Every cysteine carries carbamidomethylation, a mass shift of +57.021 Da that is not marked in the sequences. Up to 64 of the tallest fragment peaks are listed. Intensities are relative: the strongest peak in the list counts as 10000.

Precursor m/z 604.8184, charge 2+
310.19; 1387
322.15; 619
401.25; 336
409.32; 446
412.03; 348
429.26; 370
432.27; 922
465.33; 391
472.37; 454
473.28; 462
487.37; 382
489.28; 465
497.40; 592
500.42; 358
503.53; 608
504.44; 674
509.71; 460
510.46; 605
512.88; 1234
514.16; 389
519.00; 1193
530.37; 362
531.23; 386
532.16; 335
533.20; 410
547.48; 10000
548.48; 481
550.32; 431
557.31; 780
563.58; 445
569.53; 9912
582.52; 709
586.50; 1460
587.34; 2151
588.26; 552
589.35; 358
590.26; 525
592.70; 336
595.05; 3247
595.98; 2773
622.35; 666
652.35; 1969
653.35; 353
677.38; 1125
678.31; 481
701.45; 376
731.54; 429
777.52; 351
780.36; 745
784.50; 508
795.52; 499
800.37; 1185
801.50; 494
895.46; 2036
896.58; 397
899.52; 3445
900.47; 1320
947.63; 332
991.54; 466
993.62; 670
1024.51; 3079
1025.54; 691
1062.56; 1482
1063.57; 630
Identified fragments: 310.19 = y2 +YK, 409.32 = y3 +V, 622.35 = y5 +NV, 547.48 = y9²⁺, 472.37 = b4, 587.34 = b5 +D, 701.45 = b6 +N, 800.37 = b7 +V, 899.52 = b8 +V, 1062.56 = b9 +Y, 588.26 = b5+i, 801.50 = b7+i, 900.47 = b8+i, 1063.57 = b9+i
First choice: DSRLDNVVYK, 99%
Formula: C52H85N15O18 | Theoretical neutral mass: 1207.6197 Da | Precursor mass error: +2.1 ppm | Share of listed intensity explained: 34% | Protein match: Small ribosomal subunit protein uS4 (rpsD, P21466) | Location: 91-100

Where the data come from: Derived from Bacillus subtilis subsp. subtilis str. 168. Sample conditions: strain: 168 trp+; material: cells (intracellular proteins); extract: Lys-C digest; method: LTQ Orbitrap Elite, CID. How were the ions fragmented? By CID. Low-resolution MS/MS; allow 0.5 m/z on fragment masses.